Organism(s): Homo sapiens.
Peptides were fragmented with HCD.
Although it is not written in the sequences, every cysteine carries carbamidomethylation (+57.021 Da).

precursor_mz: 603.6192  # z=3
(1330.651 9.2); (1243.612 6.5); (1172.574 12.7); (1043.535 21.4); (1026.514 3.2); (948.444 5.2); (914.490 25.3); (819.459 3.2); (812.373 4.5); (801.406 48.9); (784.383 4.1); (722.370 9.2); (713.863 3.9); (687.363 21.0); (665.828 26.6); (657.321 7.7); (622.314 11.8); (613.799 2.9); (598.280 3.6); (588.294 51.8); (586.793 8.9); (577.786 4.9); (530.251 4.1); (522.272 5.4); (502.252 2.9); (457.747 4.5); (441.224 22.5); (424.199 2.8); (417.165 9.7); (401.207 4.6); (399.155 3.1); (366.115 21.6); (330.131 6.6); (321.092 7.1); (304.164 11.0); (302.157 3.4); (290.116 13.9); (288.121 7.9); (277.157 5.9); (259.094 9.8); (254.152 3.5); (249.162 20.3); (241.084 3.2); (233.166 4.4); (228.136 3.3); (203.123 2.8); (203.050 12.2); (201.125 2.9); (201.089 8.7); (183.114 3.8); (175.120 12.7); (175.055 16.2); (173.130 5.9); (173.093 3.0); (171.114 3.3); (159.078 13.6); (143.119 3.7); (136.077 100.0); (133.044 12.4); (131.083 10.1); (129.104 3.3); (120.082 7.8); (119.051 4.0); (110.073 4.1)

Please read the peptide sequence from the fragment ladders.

The precursor at m/z 603.6192 with charge 3+ has a neutral mass of 1807.836 Da.

y series, read from the C-terminus, starting from water plus a proton (19.018):
y1 175.120: +156.102 = R
y2 304.164: +129.044 = E
y3 441.224: +137.060 = H
y4 588.294: +147.070 = F
y5 687.363: +99.069 = V
y6 801.406: +114.043 = N
y7 914.490: +113.084 = L/I
y8 1043.535: +129.045 = E
y9 1172.574: +129.039 = E
y10 1243.612: +71.038 = A
y11 1330.651: +87.039 = S
End of the y ladder to MH+: 478.19 = a gap, left open

In the b series, reading runs from the N-terminus and begins at a proton (1.007):
b ion 203.050: +202.043 = a gap consistent with D + S
b ion 366.115: +163.065 = Y

Joining the ladders at b 366.115 and y 1330.651: 113.08 = L/I

Combined: [gap 202.043]YLSAEELNVFHER. These steps give only the mass of each gap. Mass does not tell L from I, so L stands for either.

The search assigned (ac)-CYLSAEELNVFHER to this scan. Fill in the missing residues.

(ac)-C(cam) weighs 202.041, for the gap of 202.043.
Its calculated mass is 1807.820 Da, and the precursor gives 1807.836.

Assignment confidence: 99%
Assigned peaks:
immonium Y: 136.077
y4: 588.294
y6: 801.406
y11++: 665.828
y7: 914.490
y3: 441.224
b2: 366.115
y8: 1043.535
y5: 687.363
int YL-CO: 249.162
a1: 175.055
int SA: 159.078
y1: 175.120
y9: 1172.574
immonium C(cam): 133.044
b1: 203.050
y10++: 622.314
y2: 304.164
int SA-CO: 131.083
int EE: 259.094
int SAEE: 417.165
y12++: 722.370
y11: 1330.651
y9++: 586.793
int AE: 201.089
int SAE: 288.121
immonium F: 120.082
y11-NH3++: 657.321
int AEE: 330.131
y10: 1243.612
int LS-CO: 173.130
int YL: 277.157
y8++: 522.272
y9-H2O++: 577.786
y6++: 401.207
y7++: 457.747
y6-NH3: 784.383
immonium H: 110.073
y12-NH3++: 713.863
int LS-H2O: 183.114
int LN: 228.136
y8-NH3: 1026.514
int EE-H2O: 241.084
int AE-CO: 173.093
int LS: 201.125
y10-NH3++: 613.799
y3-NH3: 424.199